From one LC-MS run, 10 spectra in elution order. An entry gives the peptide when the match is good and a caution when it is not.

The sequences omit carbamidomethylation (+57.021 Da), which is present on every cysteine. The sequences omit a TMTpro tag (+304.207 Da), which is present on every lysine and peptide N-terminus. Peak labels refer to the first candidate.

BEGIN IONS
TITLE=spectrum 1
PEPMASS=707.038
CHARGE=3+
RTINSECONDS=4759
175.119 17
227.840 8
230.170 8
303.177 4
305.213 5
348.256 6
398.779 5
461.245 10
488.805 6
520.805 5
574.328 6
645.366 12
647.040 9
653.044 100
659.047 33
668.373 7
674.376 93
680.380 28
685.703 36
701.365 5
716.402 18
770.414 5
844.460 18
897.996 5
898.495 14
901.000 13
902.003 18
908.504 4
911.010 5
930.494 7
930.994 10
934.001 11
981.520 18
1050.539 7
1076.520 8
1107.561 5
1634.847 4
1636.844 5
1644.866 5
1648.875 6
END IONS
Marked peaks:
* 175.119 = y1
* 303.177 = y2
* 305.213 = whole tag
* 461.245 = y4
* 520.805 = b4-H3PO4²⁺
* 574.328 = y5
* 645.366 = y6
* 674.376 = precursor-H3PO4³⁺
* 685.703 = precursor-CH4SO³⁺
* 701.365 = precursor-NH3³⁺
* 716.402 = y7
* 844.460 = y8
* 981.520 = y9
* 1050.539 = y10-H3PO4
Top hit: KSM[+15.9949]S[+79.9663]HQAAIASQR [80%] / KS[+79.9663]M[+15.9949]SHQAAIASQR [15%]
Same sequence; the site is what is uncertain.
Protein: Vacuolar protein sorting-associated protein 26B (VPS26B, Q4G0F5)

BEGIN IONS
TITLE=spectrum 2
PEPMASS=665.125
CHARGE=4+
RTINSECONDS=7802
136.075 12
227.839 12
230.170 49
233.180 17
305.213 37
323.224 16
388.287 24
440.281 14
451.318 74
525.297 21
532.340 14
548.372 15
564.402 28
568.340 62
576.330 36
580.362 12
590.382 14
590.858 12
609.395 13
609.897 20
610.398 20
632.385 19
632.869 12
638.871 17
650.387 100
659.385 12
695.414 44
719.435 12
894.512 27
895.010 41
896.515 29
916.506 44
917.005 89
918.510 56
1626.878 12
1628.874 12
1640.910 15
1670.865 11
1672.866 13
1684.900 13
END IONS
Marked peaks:
* 305.213 = whole tag
* 451.318 = y1
* 564.402 = y2
* 632.869 = b6²⁺
Top hit: KPNVGCQQDSEELLK [60%] / something else [40%]

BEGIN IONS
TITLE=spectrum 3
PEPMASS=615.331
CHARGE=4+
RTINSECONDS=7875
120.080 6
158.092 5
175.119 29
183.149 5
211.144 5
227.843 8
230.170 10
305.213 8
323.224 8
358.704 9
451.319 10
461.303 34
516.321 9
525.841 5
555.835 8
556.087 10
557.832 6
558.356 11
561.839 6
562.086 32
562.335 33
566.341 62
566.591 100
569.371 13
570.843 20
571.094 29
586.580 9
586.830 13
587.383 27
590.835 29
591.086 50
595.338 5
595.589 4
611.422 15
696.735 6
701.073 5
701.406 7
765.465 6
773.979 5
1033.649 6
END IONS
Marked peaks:
* 158.092 = y1-NH3
* 175.119 = y1
* 305.213 = whole tag
* 358.704 = b4-H3PO4²⁺
* 525.841 = y9²⁺
* 590.835 = precursor-H3PO4⁴⁺
* 591.086 = precursor-H3PO4⁴⁺ iso1
* 611.422 = y5
* 773.979 = y14-H3PO4²⁺
* 1033.649 = y9-NH3
Top hit: RAS[+79.9663]DSLS[+79.9663]ARPSVRPLLLR [35%] / RAS[+79.9663]DS[+79.9663]LSARPSVRPLLLR [20%] / something else [45%]
Same sequence; the site is what is uncertain.

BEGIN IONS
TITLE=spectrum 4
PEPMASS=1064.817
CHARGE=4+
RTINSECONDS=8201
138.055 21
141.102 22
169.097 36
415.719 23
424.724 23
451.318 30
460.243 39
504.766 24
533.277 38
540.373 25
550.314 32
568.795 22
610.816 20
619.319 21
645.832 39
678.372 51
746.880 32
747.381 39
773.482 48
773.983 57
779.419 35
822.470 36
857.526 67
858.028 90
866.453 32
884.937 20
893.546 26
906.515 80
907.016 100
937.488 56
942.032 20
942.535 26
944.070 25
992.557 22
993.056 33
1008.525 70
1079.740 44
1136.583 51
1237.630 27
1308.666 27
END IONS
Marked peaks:
* 141.102 = internal AP-CO
* 169.097 = internal AP
* 451.318 = y1
* 540.373 = y4²⁺
* 550.314 = b3
* 678.372 = b4
* 773.482 = y10-H3PO4²⁺
* 773.983 = y10-H3PO4²⁺ iso1
* 779.419 = b5
* 822.470 = y10²⁺
* 857.526 = y12-H3PO4²⁺
* 858.028 = y12-H3PO4²⁺ iso1
* 866.453 = b6
* 906.515 = y12²⁺
* 907.016 = y12²⁺ iso1
* 937.488 = b7
* 942.032 = y13²⁺
* 942.535 = y13²⁺ iso1
* 992.557 = y14²⁺
* 993.056 = y14²⁺ iso1
* 1008.525 = b8
* 1079.740 = y4
* 1136.583 = b10
* 1237.630 = b11
* 1308.666 = b12
Top hit: SSAQTSAAGATATTSTSSTVTVTAPAPAATGS[+79.9663]PVKK [80%] / SSAQTSAAGATATTSTSSTVTVTAPAPAAT[+79.9663]GSPVKK [10%]
Same sequence; the site is what is uncertain.
Protein: MYND-type zinc finger-containing chromatin reader ZMYND8 (ZMYND8, Q9ULU4)

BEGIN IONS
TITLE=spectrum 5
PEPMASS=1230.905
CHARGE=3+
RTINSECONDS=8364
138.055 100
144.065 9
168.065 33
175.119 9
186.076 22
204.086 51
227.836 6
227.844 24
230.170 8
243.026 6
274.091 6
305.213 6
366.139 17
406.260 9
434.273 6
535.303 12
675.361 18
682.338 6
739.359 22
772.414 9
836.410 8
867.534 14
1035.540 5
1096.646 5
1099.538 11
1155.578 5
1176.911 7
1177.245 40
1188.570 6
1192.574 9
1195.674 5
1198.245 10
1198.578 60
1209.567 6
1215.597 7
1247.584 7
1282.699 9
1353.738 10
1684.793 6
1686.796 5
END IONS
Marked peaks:
* 175.119 = y1
* 305.213 = whole tag
* 406.260 = b1
* 434.273 = y4²⁺
* 535.303 = b2
* 675.361 = b4-CH4SO
* 682.338 = b3
* 739.359 = b4
* 772.414 = b5-CH4SO
* 836.410 = b5
* 867.534 = y4
* 1099.538 = b8-H3PO4
* 1195.674 = y8-CH4SO
* 1198.245 = precursor-H3PO4³⁺
* 1209.567 = precursor-CH4SO³⁺
* 1215.597 = y21-CH4SO²⁺
* 1247.584 = y21²⁺
* 1282.699 = y9-CH4SO
* 1353.738 = y10-CH4SO
Top hit: TEM[+15.9949]GPPPS[+79.9663]PASTCSDASSIASSASM[+15.9949]PYKR [75%] / something else [25%]

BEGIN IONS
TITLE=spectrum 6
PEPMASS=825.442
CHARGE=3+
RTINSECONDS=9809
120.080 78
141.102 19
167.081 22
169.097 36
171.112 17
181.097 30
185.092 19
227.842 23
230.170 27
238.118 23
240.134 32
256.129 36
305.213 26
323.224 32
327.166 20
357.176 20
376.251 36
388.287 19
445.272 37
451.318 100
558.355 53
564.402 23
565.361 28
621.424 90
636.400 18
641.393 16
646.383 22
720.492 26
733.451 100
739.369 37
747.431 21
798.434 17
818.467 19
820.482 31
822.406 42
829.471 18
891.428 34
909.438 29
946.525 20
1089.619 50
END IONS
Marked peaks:
* 120.080 = F immonium
* 305.213 = whole tag
* 357.176 = internal QDI
* 451.318 = y1
* 646.383 = b3
* 747.431 = b4
* 798.434 = y4
* 818.467 = b5
* 946.525 = b6
Top hit: NNITAQGFQDIAVAM[+15.9949]EK [90%]
Modified residues: oxidation on M15
Calculated monoisotopic mass: 2473.3132 Da
Bond coverage: 6 of 16
Protein: F-actin-uncapping protein LRRC16A (CARMIL1, Q5VZK9)
Residues whose order the peaks leave open: N1-I3, G7-V13, A14-E16

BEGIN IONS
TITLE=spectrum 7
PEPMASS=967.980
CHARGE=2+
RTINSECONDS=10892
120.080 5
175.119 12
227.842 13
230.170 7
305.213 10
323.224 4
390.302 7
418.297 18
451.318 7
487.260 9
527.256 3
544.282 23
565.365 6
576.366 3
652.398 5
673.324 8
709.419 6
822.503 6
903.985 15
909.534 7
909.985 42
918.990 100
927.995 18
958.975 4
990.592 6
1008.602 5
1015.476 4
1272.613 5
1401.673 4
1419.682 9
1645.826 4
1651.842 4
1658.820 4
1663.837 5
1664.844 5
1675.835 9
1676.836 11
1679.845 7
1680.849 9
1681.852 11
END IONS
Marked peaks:
* 120.080 = F immonium
* 175.119 = y1
* 305.213 = whole tag
* 390.302 = a1
* 418.297 = b1
* 487.260 = y4
* 527.256 = y5-NH3
* 544.282 = y5
* 565.365 = b2
* 652.398 = b3
* 673.324 = y6
* 709.419 = b4
* 822.503 = b5
* 909.534 = b6
* 918.990 = precursor-H3PO4²⁺
* 958.975 = precursor-H2O²⁺
* 990.592 = b7-H2O
* 1008.602 = b7
* 1015.476 = y10-H3PO4
* 1272.613 = y13-H3PO4
* 1419.682 = y14-H3PO4
Top hit: LFSGLSVSS[+79.9663]EGPSQR [70%] / LFSGLSVS[+79.9663]SEGPSQR [30%]
Same sequence; the site is what is uncertain.
Protein: Disks large-associated protein 5 (DLGAP5, Q15398)

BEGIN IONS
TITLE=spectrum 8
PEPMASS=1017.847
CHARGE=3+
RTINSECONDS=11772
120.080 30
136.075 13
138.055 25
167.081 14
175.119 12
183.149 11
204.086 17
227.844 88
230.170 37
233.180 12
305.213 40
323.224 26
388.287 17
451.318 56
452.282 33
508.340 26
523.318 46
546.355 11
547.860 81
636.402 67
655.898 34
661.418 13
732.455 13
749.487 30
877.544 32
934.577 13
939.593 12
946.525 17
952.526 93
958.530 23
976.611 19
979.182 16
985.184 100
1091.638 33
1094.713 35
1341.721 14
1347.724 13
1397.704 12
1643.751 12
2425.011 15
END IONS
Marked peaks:
* 120.080 = F immonium
* 305.213 = whole tag
* 451.318 = y1
* 452.282 = b1
* 508.340 = y2
* 523.318 = b2
* 547.860 = y5²⁺
* 636.402 = b3
* 655.898 = y7²⁺
* 749.487 = b4
* 877.544 = b5
* 976.611 = b6
* 985.184 = precursor-H3PO4³⁺
* 1091.638 = b7
* 1094.713 = y5
* 1643.751 = b13-H3PO4
Top hit: FALLQVDS[+79.9663]GS[+79.9663]GSDSEPGKGK [35%] / FALLQVDS[+79.9663]GSGS[+79.9663]DSEPGKGK [30%] / FALLQVDSGS[+79.9663]GS[+79.9663]DSEPGKGK [25%]
Same sequence; the site is what is uncertain.
Protein: G kinase-anchoring protein 1 (GKAP1, Q5VSY0)

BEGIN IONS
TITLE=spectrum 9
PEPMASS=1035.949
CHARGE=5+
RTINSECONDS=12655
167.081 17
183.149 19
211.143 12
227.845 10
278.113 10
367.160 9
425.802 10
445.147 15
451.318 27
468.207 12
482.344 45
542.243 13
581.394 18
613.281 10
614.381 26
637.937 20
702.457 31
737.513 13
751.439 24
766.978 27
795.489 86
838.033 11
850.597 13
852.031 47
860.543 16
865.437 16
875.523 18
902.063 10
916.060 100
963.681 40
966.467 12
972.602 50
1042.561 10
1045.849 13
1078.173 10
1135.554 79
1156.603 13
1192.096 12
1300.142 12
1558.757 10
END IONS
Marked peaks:
* 183.149 = internal IP-CO
* 211.143 = internal IP
* 278.113 = internal NY
* 425.802 = b2²⁺
* 451.318 = y1
* 482.344 = b3²⁺
* 542.243 = internal PLESD
* 581.394 = b5²⁺
* 613.281 = internal PLESDA
* 614.381 = y2
* 637.937 = b6²⁺
* 702.457 = b7²⁺
* 737.513 = b1
* 751.439 = y3
* 766.978 = b8²⁺
* 795.489 = b9²⁺
* 850.597 = b2
* 852.031 = b10²⁺
* 916.060 = b11²⁺
* 963.681 = b3
* 972.602 = b12²⁺
* 1042.561 = y5
* 1078.173 = y25³⁺
* 1135.554 = y16²⁺
* 1156.603 = y6
* 1192.096 = y17²⁺
* 1558.757 = y9
Top hit: KIIPTLEEGLQLPS[+79.9663]PTATSQLPLESDAVECLNYQHYK [55%] / KIIPTLEEGLQLPSPTATS[+79.9663]QLPLESDAVECLNYQHYK [20%] / KIIPTLEEGLQLPSPTAT[+79.9663]SQLPLESDAVECLNYQHYK [10%] / KIIPTLEEGLQLPSPT[+79.9663]ATSQLPLESDAVECLNYQHYK [10%]
Same sequence; the site is what is uncertain.
Protein: Heterogeneous nuclear ribonucleoprotein K (HNRNPK, P61978)

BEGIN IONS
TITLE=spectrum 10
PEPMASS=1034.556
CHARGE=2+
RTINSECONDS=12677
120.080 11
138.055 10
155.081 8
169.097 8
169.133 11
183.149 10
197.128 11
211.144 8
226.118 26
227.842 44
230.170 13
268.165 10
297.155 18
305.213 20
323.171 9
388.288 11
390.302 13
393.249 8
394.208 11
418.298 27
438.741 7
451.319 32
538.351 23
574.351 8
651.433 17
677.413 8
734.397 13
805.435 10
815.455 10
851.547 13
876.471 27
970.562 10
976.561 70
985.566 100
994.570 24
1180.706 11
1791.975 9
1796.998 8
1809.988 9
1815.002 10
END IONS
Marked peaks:
* 305.213 = whole tag
* 390.302 = a1
* 418.298 = b1
* 451.319 = y1
* 538.351 = y2
* 574.351 = b3-H3PO4
* 651.433 = y3
* 851.547 = y5
* 985.566 = precursor-H3PO4²⁺
* 1180.706 = y8
Top hit: LSS[+79.9663]TDSLESLLSK [60%] / LS[+79.9663]STDSLESLLSK [20%] / LSST[+79.9663]DSLESLLSK [15%]
Same sequence; the site is what is uncertain.
Protein: Isoform 2 of HBS1-like protein (HBS1L, Q9Y450-2)

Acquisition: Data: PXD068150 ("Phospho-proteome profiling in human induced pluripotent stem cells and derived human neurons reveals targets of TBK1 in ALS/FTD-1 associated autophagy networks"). The material is from Homo sapiens. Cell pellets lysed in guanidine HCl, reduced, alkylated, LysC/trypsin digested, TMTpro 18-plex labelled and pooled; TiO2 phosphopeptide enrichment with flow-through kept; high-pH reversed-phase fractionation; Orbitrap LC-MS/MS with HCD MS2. Proteins were proteolysed with trypsin. Fragmented using HCD.